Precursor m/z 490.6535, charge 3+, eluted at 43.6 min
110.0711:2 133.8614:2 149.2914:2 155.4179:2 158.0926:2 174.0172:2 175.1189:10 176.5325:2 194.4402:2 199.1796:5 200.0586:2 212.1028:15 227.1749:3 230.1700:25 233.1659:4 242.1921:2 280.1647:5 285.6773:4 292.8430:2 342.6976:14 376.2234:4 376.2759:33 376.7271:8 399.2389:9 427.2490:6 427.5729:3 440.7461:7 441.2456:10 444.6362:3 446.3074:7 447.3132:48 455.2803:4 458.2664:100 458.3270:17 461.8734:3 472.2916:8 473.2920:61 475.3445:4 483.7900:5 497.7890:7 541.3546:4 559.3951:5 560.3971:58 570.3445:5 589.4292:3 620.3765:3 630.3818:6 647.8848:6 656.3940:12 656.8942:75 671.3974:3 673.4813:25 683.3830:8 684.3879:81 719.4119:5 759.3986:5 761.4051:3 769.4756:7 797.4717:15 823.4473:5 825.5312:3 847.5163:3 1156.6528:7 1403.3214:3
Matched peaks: 199.1796 = int(II-CO); 212.1028 = int(PN); 227.1749 = int(II); 230.1700 = intact tag; 285.6773 = b3^2; 342.6976 = b4^2; 376.2759 = y1; 399.2389 = b5^2; 447.3132 = y2; 455.2803 = b2-H2O; 473.2920 = b2; 560.3971 = y3; 570.3445 = b3; 656.3940 = a4; 673.4813 = y4; 684.3879 = b4; 769.4756 = a5; 797.4717 = b5
Sequences that fit:
1) K[TMT6plex]DPNIIIAK[TMT6plex], high, 95%
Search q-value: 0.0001
Source protein: Protein disulfide-isomerase (PDIA3, A0ABI8ACP4)
Organism: Felis catus
Observed mass: 1468.939 Da
Stretches of unproven order: K1-D2

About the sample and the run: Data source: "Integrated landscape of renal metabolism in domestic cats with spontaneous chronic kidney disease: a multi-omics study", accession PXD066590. Sample organism: Felis catus. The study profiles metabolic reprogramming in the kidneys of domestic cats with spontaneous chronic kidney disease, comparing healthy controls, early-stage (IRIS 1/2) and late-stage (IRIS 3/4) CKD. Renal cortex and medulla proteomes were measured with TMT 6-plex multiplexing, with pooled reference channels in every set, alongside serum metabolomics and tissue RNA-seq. Recorded for this sample: material: kidney medulla. Digestion protease: trypsin. The instrument used was Orbitrap Fusion Lumos.